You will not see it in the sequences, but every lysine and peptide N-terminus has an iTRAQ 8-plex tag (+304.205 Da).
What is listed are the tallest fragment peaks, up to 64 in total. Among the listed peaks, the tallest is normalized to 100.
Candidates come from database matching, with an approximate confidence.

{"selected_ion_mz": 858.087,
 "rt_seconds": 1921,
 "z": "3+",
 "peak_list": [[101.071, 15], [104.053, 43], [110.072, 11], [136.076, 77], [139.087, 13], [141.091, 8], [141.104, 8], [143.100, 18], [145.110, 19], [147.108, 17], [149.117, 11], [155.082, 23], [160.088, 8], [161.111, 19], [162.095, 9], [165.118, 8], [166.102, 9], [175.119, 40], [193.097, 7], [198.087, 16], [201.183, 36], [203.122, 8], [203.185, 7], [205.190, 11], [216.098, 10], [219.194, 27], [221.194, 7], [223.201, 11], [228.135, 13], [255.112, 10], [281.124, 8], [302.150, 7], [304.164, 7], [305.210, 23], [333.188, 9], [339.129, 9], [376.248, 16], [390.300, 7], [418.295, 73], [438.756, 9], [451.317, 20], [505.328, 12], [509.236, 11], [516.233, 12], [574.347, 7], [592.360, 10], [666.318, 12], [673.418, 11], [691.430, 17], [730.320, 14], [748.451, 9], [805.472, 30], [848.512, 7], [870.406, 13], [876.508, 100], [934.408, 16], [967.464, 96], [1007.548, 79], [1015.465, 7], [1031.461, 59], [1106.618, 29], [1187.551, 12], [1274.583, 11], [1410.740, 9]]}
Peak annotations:
  175.119 y1+
  333.188 y3+
  730.320 y6+
  934.408 y8+
  1031.461 y9+
  516.233 y9++
  418.295 b1+
  505.328 b2+
  592.360 b3+
  691.430 b4+
  748.451 b5+
  805.472 b6+
  876.508 b7+
  1007.548 b8+
  1106.618 b9+
  666.318 y6-CH4SO+
  870.406 y8-CH4SO+
  967.464 y9-CH4SO+
  1187.551 y11-CH4SO+
  1274.583 y12-CH4SO+
  574.347 b3-H2O+
  673.418 b4-H2O+
  390.300 a1+
  848.512 a7+
  155.082 internal-PG
  198.087 internal-QS-H2O
  216.098 internal-QS
  228.135 internal-VQ
  302.150 internal-PGF
  101.071 Imm-Q
  104.053 Imm-M
  136.076 Imm-Y
Rank 1: LSSVGGAMVQSGYPGFSYM[+15.9949]SAR
Estimated confidence: 0.99
PTMs: oxidation on M19
Explained intensity: 69%
From protein: Neuronal intermediate filament family member 1 (A0A3Q1FXX1)
Location: 406-427
Protein's organism: Acanthochromis polyacanthus
Measured neutral mass: 2571.239 Da

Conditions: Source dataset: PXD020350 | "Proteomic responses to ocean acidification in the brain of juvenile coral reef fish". Sampled organism(s): Acanthochromis polyacanthus. Recorded for this sample: material: whole brain; time: juvenile, 5 weeks old; extract: protein, tryptic peptides, SCX fractionated; mixed channels: control and elevated CO2 (short-term, long-term, inter-generational) for sensitive and tolerant parental phenotypes. The digestion used trypsin. The instrument in this experiment was Q Exactive HF.